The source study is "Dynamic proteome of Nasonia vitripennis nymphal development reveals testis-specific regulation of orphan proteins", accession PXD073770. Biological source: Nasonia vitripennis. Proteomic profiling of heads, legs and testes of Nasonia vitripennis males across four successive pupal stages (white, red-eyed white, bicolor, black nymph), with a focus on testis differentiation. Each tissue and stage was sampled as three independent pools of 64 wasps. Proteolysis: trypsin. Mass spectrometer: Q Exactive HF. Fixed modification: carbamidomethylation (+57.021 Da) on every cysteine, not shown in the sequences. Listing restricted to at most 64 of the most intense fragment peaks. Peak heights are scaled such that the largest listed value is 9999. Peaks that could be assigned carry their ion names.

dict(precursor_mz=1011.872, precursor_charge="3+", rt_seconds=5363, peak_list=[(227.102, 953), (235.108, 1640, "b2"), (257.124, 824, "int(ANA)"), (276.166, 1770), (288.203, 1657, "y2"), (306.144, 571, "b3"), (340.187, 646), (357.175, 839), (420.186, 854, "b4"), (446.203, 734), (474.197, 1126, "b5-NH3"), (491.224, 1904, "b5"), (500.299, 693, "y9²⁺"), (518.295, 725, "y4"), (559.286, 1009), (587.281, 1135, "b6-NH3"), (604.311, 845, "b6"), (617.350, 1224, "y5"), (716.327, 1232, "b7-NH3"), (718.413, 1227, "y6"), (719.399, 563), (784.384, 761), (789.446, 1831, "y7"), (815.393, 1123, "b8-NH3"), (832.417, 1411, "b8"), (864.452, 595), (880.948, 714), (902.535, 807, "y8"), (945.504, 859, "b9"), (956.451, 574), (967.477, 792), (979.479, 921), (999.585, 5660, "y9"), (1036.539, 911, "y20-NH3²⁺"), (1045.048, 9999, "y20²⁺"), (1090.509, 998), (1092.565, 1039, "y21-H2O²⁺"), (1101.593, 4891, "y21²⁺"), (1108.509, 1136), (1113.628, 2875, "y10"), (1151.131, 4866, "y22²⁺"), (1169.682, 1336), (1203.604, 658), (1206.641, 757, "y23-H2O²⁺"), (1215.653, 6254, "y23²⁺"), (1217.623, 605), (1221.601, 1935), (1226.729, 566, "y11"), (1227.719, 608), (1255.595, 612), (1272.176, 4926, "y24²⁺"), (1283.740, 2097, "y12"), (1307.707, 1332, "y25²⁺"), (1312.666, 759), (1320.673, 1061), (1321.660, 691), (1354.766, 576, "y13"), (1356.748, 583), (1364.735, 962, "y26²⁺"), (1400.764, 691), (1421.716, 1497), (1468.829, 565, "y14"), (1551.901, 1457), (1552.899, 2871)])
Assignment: AYANALEVIPSTLAENAGLNPIATVTELR + a sodium ion in place of a proton (+21.982 Da) (site open), fairly high
From protein: T-complex protein 1 subunit delta (100118805, A0A7M7G3I7) | Neutral mass: 3032.594 Da